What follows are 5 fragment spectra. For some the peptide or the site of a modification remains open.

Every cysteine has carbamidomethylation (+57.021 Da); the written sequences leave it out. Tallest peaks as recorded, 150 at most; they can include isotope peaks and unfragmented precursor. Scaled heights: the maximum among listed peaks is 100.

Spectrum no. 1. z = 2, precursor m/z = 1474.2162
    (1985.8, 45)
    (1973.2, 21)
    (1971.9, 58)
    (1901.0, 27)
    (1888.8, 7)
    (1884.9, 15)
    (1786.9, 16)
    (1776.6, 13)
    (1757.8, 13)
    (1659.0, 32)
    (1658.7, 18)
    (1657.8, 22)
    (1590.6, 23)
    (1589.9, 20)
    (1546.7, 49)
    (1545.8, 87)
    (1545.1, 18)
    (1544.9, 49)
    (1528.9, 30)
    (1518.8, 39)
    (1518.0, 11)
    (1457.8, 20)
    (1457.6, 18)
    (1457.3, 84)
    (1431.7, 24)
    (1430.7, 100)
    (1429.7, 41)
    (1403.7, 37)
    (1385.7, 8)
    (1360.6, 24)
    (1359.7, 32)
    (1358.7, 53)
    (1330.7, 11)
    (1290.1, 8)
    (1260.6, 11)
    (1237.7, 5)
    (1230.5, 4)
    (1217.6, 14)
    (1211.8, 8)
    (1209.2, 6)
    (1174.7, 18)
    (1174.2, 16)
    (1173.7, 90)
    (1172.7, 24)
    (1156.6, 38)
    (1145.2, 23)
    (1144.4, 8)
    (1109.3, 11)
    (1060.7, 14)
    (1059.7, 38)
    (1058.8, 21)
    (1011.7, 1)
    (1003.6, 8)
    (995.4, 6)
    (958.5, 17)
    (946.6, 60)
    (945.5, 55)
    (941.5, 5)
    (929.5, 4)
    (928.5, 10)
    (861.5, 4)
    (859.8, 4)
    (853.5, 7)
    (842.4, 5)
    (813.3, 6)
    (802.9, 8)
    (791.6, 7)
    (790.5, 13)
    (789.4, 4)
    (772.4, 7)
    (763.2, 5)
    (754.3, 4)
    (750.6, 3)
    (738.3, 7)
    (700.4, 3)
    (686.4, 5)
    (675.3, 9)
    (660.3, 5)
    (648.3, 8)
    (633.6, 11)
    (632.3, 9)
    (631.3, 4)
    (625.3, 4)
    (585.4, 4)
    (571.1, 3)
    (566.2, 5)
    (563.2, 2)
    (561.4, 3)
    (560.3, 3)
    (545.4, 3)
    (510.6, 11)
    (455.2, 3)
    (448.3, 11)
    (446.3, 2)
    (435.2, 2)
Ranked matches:
* ADTNLSGPGYANQ[Deamidated]IDAWNLGVNGGLMGIK (prob. 85%)
* ADTNLSGPGYAN[Deamidated]QIDAWNLGVNGGLMGIK (prob. 5%)
Calculated monoisotopic mass: 2946.4182 Da
Backbone bonds with an ion: 16 of 28
Source protein: Porin (BAE27_08655, A0A1E7YM41)
Residues the ladder does not order: A1-T3, N4-S6, P8-G9, N18-L19, G20-V21, G23-L25, M26-K29
Annotated peaks, assuming the first: 448.3 is y4, 585.4 is b6-NH3, 631.3 is a7, 675.3 is y7, 738.3 is b8-H2O, 772.4 is y8-NH3, 789.4 is y8, 813.3 is b9, 928.5 is y10-NH3, 929.5 is y10-NH3 isotope, 945.5 is y10, 958.5 is b10-H2O, 1144.4 is b12-NH3, 1145.2 is y22 2+, 1172.7 is y12, 1173.7 is y23 2+, 1330.7 is y26 2+, 1358.7 is y13, 1359.7 is y13 isotope, 1385.7 is b14-H2O, 1403.7 is b14, 1429.7 is y14, 1518.8 is b15, 1544.9 is y15, 1657.8 is y16, 1658.7 is y16 isotope, 1757.8 is b17-H2O, 1786.9 is y17, 1901.0 is y18, 1971.9 is y19

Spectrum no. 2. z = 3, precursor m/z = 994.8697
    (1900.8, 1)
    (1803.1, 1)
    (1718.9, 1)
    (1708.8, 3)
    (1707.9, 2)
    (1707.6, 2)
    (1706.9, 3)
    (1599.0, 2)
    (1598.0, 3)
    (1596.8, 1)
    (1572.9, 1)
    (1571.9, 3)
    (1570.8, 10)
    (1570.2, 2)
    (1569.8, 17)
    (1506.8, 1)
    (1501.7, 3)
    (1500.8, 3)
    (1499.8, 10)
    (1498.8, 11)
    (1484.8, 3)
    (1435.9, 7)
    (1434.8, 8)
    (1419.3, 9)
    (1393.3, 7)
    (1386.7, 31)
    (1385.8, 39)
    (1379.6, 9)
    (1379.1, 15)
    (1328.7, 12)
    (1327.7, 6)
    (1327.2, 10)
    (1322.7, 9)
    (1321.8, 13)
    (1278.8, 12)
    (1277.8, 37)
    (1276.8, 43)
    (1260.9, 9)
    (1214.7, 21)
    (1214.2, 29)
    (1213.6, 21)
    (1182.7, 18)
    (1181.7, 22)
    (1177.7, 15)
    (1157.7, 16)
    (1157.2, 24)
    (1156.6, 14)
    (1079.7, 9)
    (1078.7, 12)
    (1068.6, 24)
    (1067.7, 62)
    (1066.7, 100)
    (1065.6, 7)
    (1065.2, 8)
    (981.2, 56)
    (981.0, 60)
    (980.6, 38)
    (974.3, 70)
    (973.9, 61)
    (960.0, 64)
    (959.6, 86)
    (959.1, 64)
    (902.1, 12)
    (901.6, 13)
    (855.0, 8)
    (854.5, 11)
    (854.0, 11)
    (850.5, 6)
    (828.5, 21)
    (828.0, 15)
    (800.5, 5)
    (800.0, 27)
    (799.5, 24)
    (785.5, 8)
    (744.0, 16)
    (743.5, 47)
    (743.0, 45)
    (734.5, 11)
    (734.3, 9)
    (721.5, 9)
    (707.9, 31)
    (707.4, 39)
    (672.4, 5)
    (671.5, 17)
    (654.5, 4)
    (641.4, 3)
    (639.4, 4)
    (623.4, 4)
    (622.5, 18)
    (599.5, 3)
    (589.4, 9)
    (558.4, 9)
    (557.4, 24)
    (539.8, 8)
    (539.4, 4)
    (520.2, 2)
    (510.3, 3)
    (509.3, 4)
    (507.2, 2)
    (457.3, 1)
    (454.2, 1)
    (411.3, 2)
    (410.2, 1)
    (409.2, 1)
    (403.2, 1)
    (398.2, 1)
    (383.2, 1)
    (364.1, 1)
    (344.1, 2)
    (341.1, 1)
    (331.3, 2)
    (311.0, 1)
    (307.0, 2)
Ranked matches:
* [Carbamyl]-RPIVIPMDIVVHAIGM[Oxidation]DPNALNPEIAK (prob. 80%)
* something unlisted (prob. 20%)
Annotated peaks: 331.3 is y3, 509.3 is b4, 539.4 is y5-H2O, 539.8 is b9 2+, 557.4 is y5, 558.4 is y5 isotope, 589.4 is b10 2+, 622.5 is b5, 623.4 is b5 isotope, 654.5 is y6-NH3, 671.5 is y6, 672.4 is y6 isotope, 707.4 is b12 2+, 743.0 is b13 2+, 785.5 is y15 2+, 799.5 is b14 2+, 828.0 is b15 2+, 850.5 is b7, 854.0 is y16 2+, 901.6 is b16 2+, 959.1 is b17 2+, 1066.7 is y10, 1067.7 is y10 isotope, 1078.7 is b9, 1079.7 is b9 isotope, 1156.6 is b21 2+, 1177.7 is b10, 1181.7 is y11, 1182.7 is y11 isotope, 1213.6 is b22 2+, 1276.8 is b11, 1277.8 is b11 isotope, 1328.7 is y12, 1385.8 is y13, 1386.7 is y13 isotope, 1484.8 is b13, 1498.8 is y14, 1499.8 is y14 isotope, 1569.8 is y15, 1598.0 is b14, 1599.0 is b14 isotope, 1706.9 is y16

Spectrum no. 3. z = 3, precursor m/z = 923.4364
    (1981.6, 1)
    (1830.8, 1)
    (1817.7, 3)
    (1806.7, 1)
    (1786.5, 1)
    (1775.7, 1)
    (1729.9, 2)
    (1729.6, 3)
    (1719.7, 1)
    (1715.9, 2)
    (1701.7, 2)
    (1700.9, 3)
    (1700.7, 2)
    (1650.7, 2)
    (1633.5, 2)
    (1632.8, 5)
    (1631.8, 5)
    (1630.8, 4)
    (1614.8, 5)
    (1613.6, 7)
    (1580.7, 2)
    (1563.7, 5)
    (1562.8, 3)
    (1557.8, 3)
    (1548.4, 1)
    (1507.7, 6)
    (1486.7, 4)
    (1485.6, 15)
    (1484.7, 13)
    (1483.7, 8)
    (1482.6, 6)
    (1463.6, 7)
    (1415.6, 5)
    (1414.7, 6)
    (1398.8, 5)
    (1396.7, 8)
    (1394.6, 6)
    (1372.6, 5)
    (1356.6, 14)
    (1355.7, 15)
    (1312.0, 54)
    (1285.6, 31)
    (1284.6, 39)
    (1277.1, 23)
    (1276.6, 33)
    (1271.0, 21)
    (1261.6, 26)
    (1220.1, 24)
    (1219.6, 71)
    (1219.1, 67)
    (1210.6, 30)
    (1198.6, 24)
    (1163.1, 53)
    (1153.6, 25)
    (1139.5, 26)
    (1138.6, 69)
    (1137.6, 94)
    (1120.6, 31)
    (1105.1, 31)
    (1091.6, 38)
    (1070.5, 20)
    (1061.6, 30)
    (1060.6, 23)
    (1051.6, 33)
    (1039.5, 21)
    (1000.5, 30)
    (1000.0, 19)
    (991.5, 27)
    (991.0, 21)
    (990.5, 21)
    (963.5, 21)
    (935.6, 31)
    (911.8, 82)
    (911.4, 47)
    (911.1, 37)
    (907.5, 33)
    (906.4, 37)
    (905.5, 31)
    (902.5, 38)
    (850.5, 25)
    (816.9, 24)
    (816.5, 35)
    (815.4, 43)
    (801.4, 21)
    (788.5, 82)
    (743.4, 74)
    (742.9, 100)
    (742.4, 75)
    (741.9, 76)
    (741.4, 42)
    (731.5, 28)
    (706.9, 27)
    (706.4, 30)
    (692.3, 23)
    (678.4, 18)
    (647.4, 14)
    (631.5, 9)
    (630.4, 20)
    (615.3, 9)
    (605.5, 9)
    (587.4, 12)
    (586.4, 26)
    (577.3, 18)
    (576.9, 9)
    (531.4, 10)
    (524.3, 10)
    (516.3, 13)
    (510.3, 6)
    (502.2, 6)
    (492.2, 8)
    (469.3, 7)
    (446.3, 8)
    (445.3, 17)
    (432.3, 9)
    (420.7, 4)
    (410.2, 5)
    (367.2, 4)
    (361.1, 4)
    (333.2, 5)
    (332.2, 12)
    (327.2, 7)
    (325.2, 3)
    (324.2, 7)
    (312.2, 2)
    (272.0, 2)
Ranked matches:
* [Carbamyl]-IGIFDNHSLDGSNAFSDFGTNALNAK (prob. 50%)
* something unlisted (prob. 50%)
Annotated peaks: 327.2 is b3, 332.2 is y3, 420.7 is b7 2+, 445.3 is y4, 516.3 is y5, 630.4 is y6, 631.5 is y6 isotope, 678.4 is y13 2+, 731.5 is y7, 742.9 is b14 2+, 788.5 is y8, 935.6 is y9, 991.0 is b18 2+, 1137.6 is y11, 1138.6 is y11 isotope, 1153.6 is b22-H2O 2+, 1219.1 is b23 2+, 1284.6 is y12, 1285.6 is y12 isotope, 1312.0 is b25 2+, 1355.7 is y13, 1356.6 is y13 isotope, 1396.7 is b13-NH3, 1484.7 is b14, 1631.8 is b15, 1632.8 is b15 isotope, 1700.9 is b16-H2O, 1701.7 is b16-H2O isotope

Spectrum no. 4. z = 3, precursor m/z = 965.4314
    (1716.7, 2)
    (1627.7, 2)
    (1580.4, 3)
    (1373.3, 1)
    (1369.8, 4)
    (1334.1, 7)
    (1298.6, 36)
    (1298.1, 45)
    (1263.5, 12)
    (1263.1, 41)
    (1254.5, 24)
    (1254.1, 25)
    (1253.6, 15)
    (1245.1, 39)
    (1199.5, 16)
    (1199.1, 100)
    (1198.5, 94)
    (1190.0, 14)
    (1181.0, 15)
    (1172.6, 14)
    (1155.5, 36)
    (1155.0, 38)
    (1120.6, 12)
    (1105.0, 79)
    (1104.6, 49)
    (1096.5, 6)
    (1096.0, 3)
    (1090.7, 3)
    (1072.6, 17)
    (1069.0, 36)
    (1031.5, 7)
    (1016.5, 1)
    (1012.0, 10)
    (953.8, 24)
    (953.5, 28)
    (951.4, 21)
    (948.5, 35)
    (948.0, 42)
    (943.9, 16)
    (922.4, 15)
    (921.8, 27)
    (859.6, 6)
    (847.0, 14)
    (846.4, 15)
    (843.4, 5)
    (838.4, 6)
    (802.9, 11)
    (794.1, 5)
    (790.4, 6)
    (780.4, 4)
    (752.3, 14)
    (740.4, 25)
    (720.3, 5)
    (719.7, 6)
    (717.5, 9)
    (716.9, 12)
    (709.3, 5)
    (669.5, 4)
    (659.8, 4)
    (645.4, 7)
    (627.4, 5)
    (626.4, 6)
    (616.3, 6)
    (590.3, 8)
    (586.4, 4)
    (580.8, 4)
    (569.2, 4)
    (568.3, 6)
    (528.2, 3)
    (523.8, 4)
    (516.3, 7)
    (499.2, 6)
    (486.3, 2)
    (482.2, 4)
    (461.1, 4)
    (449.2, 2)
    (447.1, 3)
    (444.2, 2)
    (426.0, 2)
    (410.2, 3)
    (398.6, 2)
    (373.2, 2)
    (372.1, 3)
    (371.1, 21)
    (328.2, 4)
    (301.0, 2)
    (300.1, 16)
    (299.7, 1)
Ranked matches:
* [Carbamyl]-ANAAQSTADQAMSTANSANQKAEEANEK (prob. 85%)
* something unlisted (prob. 15%)
Calculated monoisotopic mass: 2893.2744 Da
Backbone bonds with an ion: 18 of 27
Source protein: Lipoprotein (BAE27_07900, A0A1E7YZ59)
Residues the ladder does not order: A1-A3, D9-A11, Q20-K21, A22-E23, A25-K28
Annotated peaks: 300.1 is b3, 371.1 is b4, 461.1 is y4, 482.2 is b5-NH3, 499.2 is b5, 523.8 is y9 2+, 568.3 is b6-H2O, 580.8 is y10 2+, 586.4 is b6, 590.3 is y5, 616.3 is y11 2+, 659.8 is y12 2+, 716.9 is y13 2+, 740.4 is b8-H2O, 752.3 is y14 2+, 790.4 is y7, 802.9 is y15 2+, 846.4 is y16 2+, 1069.0 is y20 2+, 1072.6 is b11, 1104.6 is y21 2+, 1155.0 is y22 2+, 1190.0 is y23-NH3 2+ or y23-H2O 2+, 1198.5 is y23 2+, 1254.1 is y24-NH3 2+ or y24-H2O 2+, 1298.1 is y25 2+, 1716.7 is b18-H2O

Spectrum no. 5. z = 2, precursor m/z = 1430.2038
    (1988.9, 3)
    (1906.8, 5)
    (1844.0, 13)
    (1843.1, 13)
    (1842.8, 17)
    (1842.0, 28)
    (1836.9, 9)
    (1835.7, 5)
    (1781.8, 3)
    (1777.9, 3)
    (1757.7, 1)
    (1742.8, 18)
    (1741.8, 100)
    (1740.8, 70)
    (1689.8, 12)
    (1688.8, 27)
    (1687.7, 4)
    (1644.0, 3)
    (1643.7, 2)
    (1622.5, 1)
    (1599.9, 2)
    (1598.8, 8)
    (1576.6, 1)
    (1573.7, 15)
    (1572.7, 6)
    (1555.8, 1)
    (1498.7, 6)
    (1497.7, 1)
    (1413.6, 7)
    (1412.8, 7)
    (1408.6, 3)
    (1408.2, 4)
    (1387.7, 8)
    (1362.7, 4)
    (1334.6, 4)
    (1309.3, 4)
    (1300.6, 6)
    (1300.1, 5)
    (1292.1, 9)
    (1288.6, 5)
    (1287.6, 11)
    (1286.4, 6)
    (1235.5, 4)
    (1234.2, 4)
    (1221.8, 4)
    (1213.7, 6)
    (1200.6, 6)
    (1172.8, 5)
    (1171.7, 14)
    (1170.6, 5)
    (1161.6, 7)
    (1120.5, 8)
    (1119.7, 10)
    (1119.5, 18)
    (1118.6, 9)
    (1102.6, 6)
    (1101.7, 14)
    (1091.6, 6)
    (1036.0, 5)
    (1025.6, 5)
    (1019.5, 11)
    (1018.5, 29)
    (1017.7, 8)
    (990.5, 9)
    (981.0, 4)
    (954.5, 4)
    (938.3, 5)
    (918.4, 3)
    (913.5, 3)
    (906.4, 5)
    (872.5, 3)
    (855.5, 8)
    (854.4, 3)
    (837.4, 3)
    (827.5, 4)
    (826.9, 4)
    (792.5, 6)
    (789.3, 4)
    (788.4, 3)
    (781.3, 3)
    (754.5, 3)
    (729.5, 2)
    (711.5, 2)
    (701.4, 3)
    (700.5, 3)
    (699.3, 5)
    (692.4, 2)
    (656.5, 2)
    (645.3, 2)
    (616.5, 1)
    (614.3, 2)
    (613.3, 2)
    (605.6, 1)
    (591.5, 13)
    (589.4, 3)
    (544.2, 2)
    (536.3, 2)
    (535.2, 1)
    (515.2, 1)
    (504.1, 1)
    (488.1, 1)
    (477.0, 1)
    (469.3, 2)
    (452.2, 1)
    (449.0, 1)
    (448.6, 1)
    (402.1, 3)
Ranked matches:
* FINLQ[Deamidated]THYTPAGQTDFAQAYALYPK (prob. 60%)
* FIN[Deamidated]LQTHYTPAGQTDFAQAYALYPK (prob. 30%)
* something unlisted (prob. 10%)
Annotated peaks, assuming the first: 589.4 is a5, 591.5 is y5, 701.4 is b6-NH3, 754.5 is y6, 827.5 is a7, 837.4 is b7-H2O, 855.5 is b7, 990.5 is a8, 1018.5 is b8, 1019.5 is b8 isotope, 1091.6 is a9, 1101.7 is b9-H2O, 1119.5 is b9, 1171.7 is y10, 1172.8 is y10 isotope, 1287.6 is b11, 1288.6 is b11 isotope, 1387.7 is y12, 1497.7 is y13-H2O, 1498.7 is y13-NH3, 1572.7 is y14, 1573.7 is b14, 1644.0 is y15, 1688.8 is b15, 1689.8 is b15 isotope, 1740.8 is y16, 1842.0 is y17, 1842.8 is y17 isotope, 1906.8 is b17

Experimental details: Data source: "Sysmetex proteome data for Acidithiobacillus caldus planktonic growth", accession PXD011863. Derived from Acidithiobacillus caldus. The protease used was trypsin. Spectra from LTQ Orbitrap Elite. Low-resolution MS/MS; allow 0.5 m/z on fragment masses.